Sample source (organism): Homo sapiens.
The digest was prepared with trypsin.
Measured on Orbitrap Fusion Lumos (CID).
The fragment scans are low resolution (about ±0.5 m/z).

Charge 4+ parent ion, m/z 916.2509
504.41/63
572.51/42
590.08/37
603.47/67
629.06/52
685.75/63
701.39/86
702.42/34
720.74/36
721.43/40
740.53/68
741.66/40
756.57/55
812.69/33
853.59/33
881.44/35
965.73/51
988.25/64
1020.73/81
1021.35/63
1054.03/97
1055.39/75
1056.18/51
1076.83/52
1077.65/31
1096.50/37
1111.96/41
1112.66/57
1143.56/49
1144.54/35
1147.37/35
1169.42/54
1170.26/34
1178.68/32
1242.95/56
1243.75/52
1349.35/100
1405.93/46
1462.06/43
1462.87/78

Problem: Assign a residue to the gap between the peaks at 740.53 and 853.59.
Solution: The gap is 113.06, which matches leucine or isoleucine (L/I), residue mass 113.08.

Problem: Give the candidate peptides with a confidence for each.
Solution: [TMT6plex]-QDLDPVMDLLALYQGHLANFPDIIHVQK[TMT6plex]
Estimated confidence: confident
Also possible: n/a

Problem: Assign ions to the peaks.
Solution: y2 at 504.41, y3 at 603.47, y4 at 740.53, y5 at 853.59, y8 at 1178.68, y8++ at 590.08, y12++ at 812.69, y16++ at 1055.39, y18++ at 1147.37, y24+++ at 988.25, b4 at 701.39, b8 at 1143.56, b17++ at 1076.83, b19++ at 1169.42, b20++ at 1242.95, b24++ at 1462.06, y17++ or b18++ at 1111.96, b4 isotope at 702.42, y4 isotope at 741.66, b8 isotope at 1144.54

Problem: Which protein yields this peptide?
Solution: Sorting nexin-18 (SNX18, Q96RF0), residues 513 to 540.

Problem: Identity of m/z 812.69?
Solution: The m/z 812.69 peak is y12++, meaning the last 12 residues (LANFPDIIHVQK), charge 2+.

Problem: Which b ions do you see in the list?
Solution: b4, b8, b17, b19, b20 and b24.